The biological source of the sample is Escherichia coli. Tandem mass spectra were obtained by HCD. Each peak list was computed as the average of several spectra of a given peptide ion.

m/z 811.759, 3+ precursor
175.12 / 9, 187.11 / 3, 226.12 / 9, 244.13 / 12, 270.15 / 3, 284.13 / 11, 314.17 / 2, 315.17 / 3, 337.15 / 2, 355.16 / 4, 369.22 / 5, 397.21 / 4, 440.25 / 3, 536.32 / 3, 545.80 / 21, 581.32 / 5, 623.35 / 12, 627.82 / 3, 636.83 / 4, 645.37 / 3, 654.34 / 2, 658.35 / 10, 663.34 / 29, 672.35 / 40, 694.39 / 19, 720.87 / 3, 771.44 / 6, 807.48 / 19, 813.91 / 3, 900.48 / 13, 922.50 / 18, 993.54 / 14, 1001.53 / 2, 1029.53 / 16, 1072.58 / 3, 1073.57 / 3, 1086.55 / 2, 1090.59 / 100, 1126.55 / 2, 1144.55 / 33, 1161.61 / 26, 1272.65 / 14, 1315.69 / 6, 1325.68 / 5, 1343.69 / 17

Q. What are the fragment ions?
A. 175.12 y(1) | 187.11 b(2) | 244.13 internal DK | 270.15 b(3)-H2O | 284.13 internal PAD | 315.17 internal DKA | 355.16 internal APAD | 369.22 b(4)-H2O | 397.21 internal PADL | 536.32 y(4) | 545.80 y(10)^2+ | 581.32 y(11)^2+ | 623.35 y(5) | 627.82 b(11)-H2O^2+ | 636.83 b(11)^2+ | 645.37 y(12)^2+ | 658.35 b(6) | 663.34 b(12)-H2O^2+ | 672.35 b(12)^2+ | 694.39 y(6) | 720.87 b(13)^2+ | 771.44 b(7) | 807.48 y(7) | 813.91 b(15)^2+ | 900.48 b(8) | 922.50 y(8) | 993.54 y(9) | 1001.53 a(9) | 1029.53 b(9) | 1072.58 y(10)-H2O | 1073.57 y(10)-H2O M+1 | 1090.59 y(10) | 1126.55 b(10)-H2O | 1144.55 b(10) | 1272.65 b(11) | 1315.69 a(12) | 1325.68 b(12)-H2O | 1343.69 b(12)

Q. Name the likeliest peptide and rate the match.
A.
1. VSTVRDIEEDKAPADLASTFLR [99%]

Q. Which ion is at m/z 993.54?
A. m/z 993.54 is due to y(9), that is, the last 9 residues (ADLASTFLR), charge 1+.